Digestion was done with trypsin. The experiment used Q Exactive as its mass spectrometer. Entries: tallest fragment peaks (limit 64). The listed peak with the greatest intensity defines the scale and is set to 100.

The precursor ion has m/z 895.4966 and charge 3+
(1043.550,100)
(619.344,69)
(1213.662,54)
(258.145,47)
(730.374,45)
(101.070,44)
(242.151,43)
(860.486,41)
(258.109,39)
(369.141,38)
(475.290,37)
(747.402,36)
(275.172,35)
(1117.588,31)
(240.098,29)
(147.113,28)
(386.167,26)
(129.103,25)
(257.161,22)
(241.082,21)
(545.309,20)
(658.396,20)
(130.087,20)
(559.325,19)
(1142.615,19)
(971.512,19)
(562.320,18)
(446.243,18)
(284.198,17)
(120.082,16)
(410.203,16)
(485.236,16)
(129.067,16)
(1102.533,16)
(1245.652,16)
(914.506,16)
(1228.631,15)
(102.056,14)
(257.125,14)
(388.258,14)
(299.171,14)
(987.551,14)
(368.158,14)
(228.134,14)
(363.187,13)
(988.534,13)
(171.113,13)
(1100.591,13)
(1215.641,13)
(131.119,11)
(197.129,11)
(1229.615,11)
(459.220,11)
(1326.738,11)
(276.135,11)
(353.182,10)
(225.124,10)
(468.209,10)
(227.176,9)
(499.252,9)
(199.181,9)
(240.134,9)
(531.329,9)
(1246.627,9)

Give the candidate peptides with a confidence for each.
1. IGIFGAVQQEVALIQEQLQGSSIQK (near certain, 99%)

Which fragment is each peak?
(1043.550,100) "b10"
(619.344,69) "y6"
(1213.662,54) "b12"
(258.145,47) "y2-NH3"
(730.374,45) "y7-NH3"
(101.070,44) "imm Q"
(242.151,43) "int IQ"
(860.486,41) "y8"
(258.109,39) "int QE"
(369.141,38) "n/a"
(475.290,37) "y4"
(747.402,36) "y7"
(275.172,35) "y2"
(1117.588,31) "y10"
(240.098,29) "int QE-H2O"
(147.113,28) "y1"
(386.167,26) "int QQE"
(129.103,25) "y1-H2O"
(257.161,22) "y2-H2O"
(241.082,21) "n/a"
(545.309,20) "n/a"
(658.396,20) "b7"
(130.087,20) "y1-NH3"
(559.325,19) "b6"
(1142.615,19) "b11"
(971.512,19) "y9-NH3"
(562.320,18) "y5"
(446.243,18) "n/a"
(284.198,17) "b3"
(120.082,16) "imm F"
(410.203,16) "n/a"
(485.236,16) "int VQQE"
(129.067,16) "int GA"
(1102.533,16) "n/a"
(1245.652,16) "y11"
(914.506,16) "b9"
(1228.631,15) "y11-NH3"
(102.056,14) "imm E"
(257.125,14) "int QQ"
(388.258,14) "y3"
(299.171,14) "int AVQ"
(987.551,14) "n/a"
(368.158,14) "int QQE-H2O"
(228.134,14) "int VQ"
(363.187,13) "n/a"
(988.534,13) "n/a"
(171.113,13) "b2"
(1100.591,13) "n/a"
(1215.641,13) "n/a"
(131.119,11) "n/a"
(197.129,11) "n/a"
(1229.615,11) "n/a"
(459.220,11) "n/a"
(1326.738,11) "b13"
(276.135,11) "int FGA"
(353.182,10) "n/a"
(225.124,10) "n/a"
(468.209,10) "n/a"
(227.176,9) "int LI"
(499.252,9) "int IQEQ"
(199.181,9) "int LI-CO"
(240.134,9) "n/a"
(531.329,9) "a6"
(1246.627,9) "n/a"